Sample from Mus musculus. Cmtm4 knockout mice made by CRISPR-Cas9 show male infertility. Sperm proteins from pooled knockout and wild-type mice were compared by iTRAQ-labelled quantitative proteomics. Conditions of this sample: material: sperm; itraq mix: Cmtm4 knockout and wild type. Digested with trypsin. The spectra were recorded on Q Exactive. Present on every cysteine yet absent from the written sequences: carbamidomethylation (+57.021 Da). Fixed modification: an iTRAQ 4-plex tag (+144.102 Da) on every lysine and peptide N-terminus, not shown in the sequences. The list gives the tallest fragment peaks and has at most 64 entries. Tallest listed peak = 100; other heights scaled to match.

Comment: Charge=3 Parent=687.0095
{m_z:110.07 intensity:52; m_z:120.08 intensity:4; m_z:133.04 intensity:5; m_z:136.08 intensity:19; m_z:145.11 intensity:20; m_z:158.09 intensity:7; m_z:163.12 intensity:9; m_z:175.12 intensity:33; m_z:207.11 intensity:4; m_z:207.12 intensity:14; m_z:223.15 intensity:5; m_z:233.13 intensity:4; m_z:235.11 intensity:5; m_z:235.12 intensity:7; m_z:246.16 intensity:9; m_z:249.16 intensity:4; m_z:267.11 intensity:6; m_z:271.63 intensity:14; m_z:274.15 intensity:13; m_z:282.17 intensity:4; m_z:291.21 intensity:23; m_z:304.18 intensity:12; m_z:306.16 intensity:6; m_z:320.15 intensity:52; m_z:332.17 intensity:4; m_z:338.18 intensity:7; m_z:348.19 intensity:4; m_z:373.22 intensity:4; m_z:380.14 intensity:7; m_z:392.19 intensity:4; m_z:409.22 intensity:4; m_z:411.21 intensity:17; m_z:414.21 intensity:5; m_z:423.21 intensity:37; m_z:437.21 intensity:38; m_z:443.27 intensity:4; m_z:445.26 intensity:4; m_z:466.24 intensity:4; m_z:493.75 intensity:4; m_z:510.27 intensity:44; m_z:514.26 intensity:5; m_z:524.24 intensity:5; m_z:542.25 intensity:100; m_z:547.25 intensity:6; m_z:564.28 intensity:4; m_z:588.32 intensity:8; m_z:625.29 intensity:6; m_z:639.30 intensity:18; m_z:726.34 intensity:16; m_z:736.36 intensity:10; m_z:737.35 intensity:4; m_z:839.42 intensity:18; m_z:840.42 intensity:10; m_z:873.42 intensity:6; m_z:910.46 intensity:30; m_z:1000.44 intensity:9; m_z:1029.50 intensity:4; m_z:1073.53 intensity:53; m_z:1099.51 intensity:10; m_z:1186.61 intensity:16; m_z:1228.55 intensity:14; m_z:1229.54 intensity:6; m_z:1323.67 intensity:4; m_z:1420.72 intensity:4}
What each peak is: {"b(3)": 542.25, "y(9)": 1073.53, "immonium H": 110.07, "b(4)++": 320.15, "y(4)": 510.27, "b(6)++": 437.21, "y(1)": 175.12, "y(8)": 910.46, "whole tag": 145.11, "immonium Y": 136.08, "y(7)": 839.42, "b(4)": 639.30, "b(2)": 411.21, "y(10)": 1186.61, "y(6)": 726.34, "internal PH-CO": 207.12, "b(3)++": 271.63, "b(5)": 736.36, "internal PH": 235.12, "y(1)-NH3": 158.09, "y(2)": 338.18, "b(6)": 873.42, "y(5)": 625.29, "a(3)": 514.26, "b(3)-H2O": 524.24, "internal YA": 235.11, "b(7)++": 493.75, "internal PPHI": 445.26, "internal IYA": 348.19, "internal PPH": 332.17, "y(11)": 1323.67, "y(12)": 1420.72, "b(1)": 282.17, "y(3)-NH3": 392.19, "y(3)": 409.22, "internal YA-CO": 207.11}
Ranked matches:
- HEMPPHIYAITDTAYR [99%]
Mods: only the fixed ones | Molecular formula: C90[13C]3H139N24[15N]O26S | Monoisotopic mass: 2058.0115 Da | Error: -2.3 ppm | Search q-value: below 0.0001 | Taxon: Mus musculus | Measured neutral mass: 2058.007 Da | Order taken from the database: none